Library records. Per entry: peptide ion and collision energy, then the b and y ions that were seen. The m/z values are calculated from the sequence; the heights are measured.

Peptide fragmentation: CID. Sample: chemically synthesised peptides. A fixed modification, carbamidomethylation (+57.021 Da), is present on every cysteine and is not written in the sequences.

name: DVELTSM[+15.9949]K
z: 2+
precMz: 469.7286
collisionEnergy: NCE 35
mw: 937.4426
       m/z     I(rel) annotation
   147.113          1       y(1)
   215.103         40       b(2)
   294.148          3       y(2)
   298.160          2     y(5)++
   344.145         24       b(3)
   362.681          9     y(6)++
   381.180         21       y(3)
   412.215          8     y(7)++
   457.229         36       b(4)
   482.228         36       y(4)
   558.277         14       b(5)
   595.312         39       y(5)
   645.309          1       b(6)
   724.355        100       y(6)
   792.344          2       b(7)
END

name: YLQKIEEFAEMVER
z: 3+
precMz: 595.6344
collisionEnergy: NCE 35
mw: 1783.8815
       m/z     I(rel) annotation
   175.119          4       y(1)
   267.639          3     y(4)++
   277.155         15       b(2)
   304.162         23       y(2)
   323.700          2     b(5)++
   332.160          5     y(5)++
   367.679          7     y(6)++
   388.221          4     b(6)++
   403.230         55       y(3)
   405.213          7       b(3)
   441.213         13     y(7)++
   452.742          7     b(7)++
   505.734          5     y(8)++
   526.277         31     b(8)++
   533.308          6       b(4)
   534.270         74       y(4)
   561.795         39     b(9)++
   570.255          4     y(9)++
   626.316         60    b(10)++
   646.392          9       b(5)
   663.313        100       y(5)
   690.845         16    y(11)++
   691.837         38    b(11)++
   734.350         44       y(6)
   741.371         20    b(12)++
   754.874         96    y(12)++
   775.435         13       b(6)
   805.892         11    b(13)++
   811.416         10    y(13)++
   881.419         11       y(7)
   904.477         20       b(7)
  1010.461          5       y(8)
  1051.546         14       b(8)
  1122.583         11       b(9)
  1251.626          7      b(10)
  1252.588          5      y(10)
END

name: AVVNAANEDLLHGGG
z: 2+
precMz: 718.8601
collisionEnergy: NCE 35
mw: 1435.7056
       m/z     I(rel) annotation
   270.181          8       b(3)
   327.141         24       y(4)
   384.224         10       b(4)
   399.193          2     y(8)++
   440.225         20       y(5)
   455.261         24       b(5)
   456.215          8     y(9)++
   491.733          8    y(10)++
   526.298         14       b(6)
   527.252         10    y(11)++
   553.309         20       y(6)
   584.273         22    y(12)++
   624.323         53    b(12)++
   633.807         94    y(13)++
   640.341         10       b(7)
   652.833         24    b(13)++
   668.336         33       y(7)
   681.344        100    b(14)++
   683.341         20    y(14)++
   769.384         10       b(8)
   797.379         20       y(8)
   884.411         16       b(9)
   911.422         45       y(9)
   982.459         61      y(10)
   997.495         16      b(10)
  1053.496         20      y(11)
  1110.579         18      b(11)
  1167.539         27      y(12)
  1247.638          4      b(12)
  1266.607         14      y(13)
END

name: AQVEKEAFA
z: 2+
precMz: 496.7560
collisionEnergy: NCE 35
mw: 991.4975
       m/z     I(rel) annotation
   200.103         34       b(2)
   237.123         20       y(2)
   299.171         17       b(3)
   308.160          2       y(3)
   347.674          2     y(6)++
   378.698          5     b(7)++
   397.208          4     y(7)++
   428.214         13       b(4)
   437.203          2       y(4)
   452.232         92     b(8)++
   461.237          8     y(8)++
   556.309          3       b(5)
   565.298          7       y(5)
   685.352          4       b(6)
   694.341         42       y(6)
   756.389         43       b(7)
   793.409        100       y(7)
   903.457         11       b(8)
END

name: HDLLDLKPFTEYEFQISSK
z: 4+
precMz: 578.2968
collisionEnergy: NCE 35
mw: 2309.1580
       m/z     I(rel) annotation
   234.145          6       y(2)
   321.177         16       y(3)
   355.198         16     y(6)++
   418.237          4     b(7)++
   419.719          5     y(7)++
   434.261         18       y(4)
   437.231          2   b(11)+++
   479.261          2       b(4)
   491.586         17   b(12)+++
   501.251         17     y(8)++
   535.272         40   y(13)+++
   540.298          4     b(9)++
   562.320         19       y(5)
   565.772          2     y(9)++
   583.622          7   b(14)+++
   590.822          4    b(10)++
   594.288          5       b(5)
   626.309         10   b(15)+++
   655.343        100    b(11)++
   707.372         14       b(6)
   709.388         43       y(6)
   722.025          4   b(18)+++
   736.875         40    b(12)++
   738.356         10    y(12)++
   801.396         77    b(13)++
   802.404         27    y(13)++
   838.430         15       y(7)
   874.930          5    b(14)++
   938.959         22    b(15)++
  1001.494          4       y(8)
END

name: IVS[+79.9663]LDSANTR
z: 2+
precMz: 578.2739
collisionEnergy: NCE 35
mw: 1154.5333
       m/z     I(rel) annotation
   175.119          7       y(1)
   213.160         27       b(2)
   274.643          8     y(5)++
   276.167         10       y(2)
   332.156          1     y(6)++
   380.158         20       b(3)
   388.698          3     y(7)++
   390.210         18       y(3)
   461.247         14       y(4)
   472.198         21     y(8)++
   493.242         21       b(4)
   521.732         24     y(9)++
   548.279         46       y(5)
   608.269         18       b(5)
   663.306         64       y(6)
   695.301          6       b(6)
   766.338          6       b(7)
   776.390         26       y(7)
   880.381          5       b(8)
   943.388        100       y(8)
   981.429          8       b(9)
  1042.456          3       y(9)
END

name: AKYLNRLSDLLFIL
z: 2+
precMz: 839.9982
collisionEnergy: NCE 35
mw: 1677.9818
       m/z     I(rel) annotation
   392.254          1       y(3)
   531.291          2     b(9)++
   587.833          7    b(10)++
   602.358          1    y(10)++
   618.422          3       y(5)
   644.375         27    b(11)++
   717.909        100    b(12)++
   746.431          3       b(6)
   774.451         69    b(13)++
   859.515          5       b(7)
   946.547          4       b(8)
  1061.574         10       b(9)
  1089.667          2       y(9)
  1174.658          8      b(10)
  1203.710          1      y(10)
  1287.742         13      b(11)
  1434.810          3      b(12)
  1479.857          2      y(12)
END

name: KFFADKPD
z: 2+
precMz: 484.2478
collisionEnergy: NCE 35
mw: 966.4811
       m/z     I(rel) annotation
   231.098         60       y(2)
   247.642          1     b(4)++
   276.171         16       b(2)
   346.666          2     y(6)++
   359.193         19       y(3)
   369.203          3     b(6)++
   417.729          9     b(7)++
   420.200          3     y(7)++
   423.239          8       b(3)
   474.219         14       y(4)
   494.276          4       b(4)
   545.257         20       y(5)
   609.303         32       b(5)
   692.325         79       y(6)
   737.398         39       b(6)
   834.451          1       b(7)
   839.393        100       y(7)
END

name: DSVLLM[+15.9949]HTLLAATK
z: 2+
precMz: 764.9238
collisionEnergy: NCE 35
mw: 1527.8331
       m/z     I(rel) annotation
   248.160         12       y(2)
   302.135         21       b(3)
   319.198         17       y(3)
   359.229          2     y(7)++
   390.235         31       y(4)
   415.219         21       b(4)
   427.758          5     y(8)++
   457.226          3     b(8)++
   501.276         13     y(9)++
   503.319         24       y(5)
   513.768          4     b(9)++
   528.303         13       b(5)
   557.818         27    y(10)++
   570.310          7    b(10)++
   605.829         16    b(11)++
   614.360         54    y(11)++
   616.403         27       y(6)
   641.347          9    b(12)++
   663.894         24    y(12)++
   675.338         33       b(6)
   691.871         12    b(13)++
   707.410         65    y(13)++
   717.451         43       y(7)
   812.397         14       b(7)
   854.509        100       y(8)
   913.445         14       b(8)
  1001.545         86       y(9)
  1026.529         22       b(9)
  1114.629         55      y(10)
  1139.613         36      b(10)
  1210.650         29      b(11)
  1227.713         18      y(11)
  1281.687         23      b(12)
  1382.735         13      b(13)
END

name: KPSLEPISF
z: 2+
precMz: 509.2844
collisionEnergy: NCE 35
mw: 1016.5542
       m/z     I(rel) annotation
   166.086         23       y(1)
   226.155          3       b(2)
   253.118         64       y(2)
   326.687          1     b(6)++
   366.202          1       y(3)
   383.229          2     b(7)++
   426.271         30       b(4)
   463.255         28       y(4)
   555.314         30       b(5)
   592.298          6       y(5)
   652.366          2       b(6)
   765.451        100       b(7)
   792.414          2       y(7)
   852.483         41       b(8)
END

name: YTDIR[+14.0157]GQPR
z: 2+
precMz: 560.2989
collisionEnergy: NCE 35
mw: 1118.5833
       m/z     I(rel) annotation
   272.172          1       y(2)
   314.188          1     y(5)++
   370.730        100     y(6)++
   380.145          2       b(3)
   400.230          1       y(3)
   428.243          5     y(7)++
   457.252          7       y(4)
   493.229          1       b(4)
   663.346          1       b(5)
   848.426          5       b(7)
END

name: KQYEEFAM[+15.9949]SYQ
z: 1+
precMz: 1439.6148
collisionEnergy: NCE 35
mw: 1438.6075
       m/z     I(rel) annotation
   549.267          2       b(4)
   615.244          2       y(5)
   678.309         10       b(5)
   762.313          3       y(6)
   825.378         23       b(6)
   891.355          3       y(7)
   896.415         38       b(7)
  1020.398          2       y(8)
  1043.450         28       b(8)
  1130.482         26       b(9)
  1183.461          8       y(9)
  1293.546        100      b(10)
  1311.520          8      y(10)
END